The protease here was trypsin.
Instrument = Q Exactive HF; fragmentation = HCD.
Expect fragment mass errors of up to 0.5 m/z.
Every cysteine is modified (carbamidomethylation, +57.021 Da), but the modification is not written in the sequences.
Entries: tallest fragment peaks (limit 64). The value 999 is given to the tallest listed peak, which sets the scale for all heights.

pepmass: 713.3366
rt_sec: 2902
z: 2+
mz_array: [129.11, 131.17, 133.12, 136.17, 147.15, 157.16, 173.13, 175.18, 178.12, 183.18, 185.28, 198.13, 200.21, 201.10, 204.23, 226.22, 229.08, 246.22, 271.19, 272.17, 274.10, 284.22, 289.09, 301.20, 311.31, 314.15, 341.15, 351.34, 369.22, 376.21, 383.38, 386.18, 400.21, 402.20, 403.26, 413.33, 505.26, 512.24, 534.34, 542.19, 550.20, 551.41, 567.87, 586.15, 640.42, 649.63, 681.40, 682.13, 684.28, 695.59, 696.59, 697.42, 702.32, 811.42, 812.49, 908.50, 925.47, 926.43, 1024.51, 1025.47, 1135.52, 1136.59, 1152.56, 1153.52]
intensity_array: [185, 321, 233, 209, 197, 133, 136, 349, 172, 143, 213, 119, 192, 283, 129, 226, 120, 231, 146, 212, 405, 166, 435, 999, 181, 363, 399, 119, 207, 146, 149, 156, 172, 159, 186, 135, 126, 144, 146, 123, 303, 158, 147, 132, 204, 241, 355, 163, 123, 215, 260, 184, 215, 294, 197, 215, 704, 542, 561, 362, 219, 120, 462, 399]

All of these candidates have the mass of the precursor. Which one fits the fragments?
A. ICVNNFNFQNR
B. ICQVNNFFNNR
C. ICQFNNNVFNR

B (ICQVNNFFNNR).

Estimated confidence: 99%
Fragment matches: y1-H2O = 157.16 | y1 = 175.18 | a2 = 246.22 | y2-H2O = 271.19 | y2-NH3 = 272.17 | b2 = 274.10 | y2 = 289.09 | y3-NH3 = 386.18 | b3 = 402.20 | y3 = 403.26 | y4 = 550.20 | y6 = 811.42 | y6 iso1 = 812.49 | y7 = 925.47 | y8 = 1024.51 | y8 iso1 = 1025.47 | y9-NH3 = 1135.52 | y9-NH3 iso1 = 1136.59 | y9 = 1152.56 | y9 iso1 = 1153.52